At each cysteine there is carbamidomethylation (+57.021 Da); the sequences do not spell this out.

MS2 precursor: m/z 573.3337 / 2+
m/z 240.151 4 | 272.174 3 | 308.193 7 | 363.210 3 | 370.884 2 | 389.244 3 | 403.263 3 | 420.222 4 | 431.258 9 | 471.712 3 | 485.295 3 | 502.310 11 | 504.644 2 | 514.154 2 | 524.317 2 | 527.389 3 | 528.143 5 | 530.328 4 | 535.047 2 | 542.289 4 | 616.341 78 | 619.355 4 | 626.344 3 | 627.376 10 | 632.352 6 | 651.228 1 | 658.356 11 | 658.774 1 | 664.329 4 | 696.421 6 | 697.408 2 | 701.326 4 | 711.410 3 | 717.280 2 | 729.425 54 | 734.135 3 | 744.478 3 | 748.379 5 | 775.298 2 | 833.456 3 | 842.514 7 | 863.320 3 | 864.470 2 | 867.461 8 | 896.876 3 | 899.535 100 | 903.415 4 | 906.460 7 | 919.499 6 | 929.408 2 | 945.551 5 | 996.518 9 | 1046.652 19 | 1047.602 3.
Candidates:
1. VFGLLPVLCK | 0.99
Precursor error: -13.1 ppm | Matched intensity: 57% | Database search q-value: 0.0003 | Protein: ABC transporter domain-containing protein (PDIGIT_LOCUS12746, A0A9W4UP63) | Location: 154-163 | Taxon: Periconia digitata | Measured neutral mass: 1144.653 Da | Residues the ladder does not order: V1-F2, L8-K10
Matched peaks: [(420.22, "y3"), (431.26, "FGLL internal"), (530.33, "b5"), (616.34, "y5"), (627.38, "b6"), (729.43, "y6"), (842.51, "y7"), (899.54, "y8")]

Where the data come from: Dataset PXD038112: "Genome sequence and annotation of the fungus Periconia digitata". The origin of the sample is Periconia digitata. Recorded for this sample: strain: Y3 (CNCM I-4278); material: mycelium. For digestion, trypsin was used. The peptides were measured on timsTOF Pro.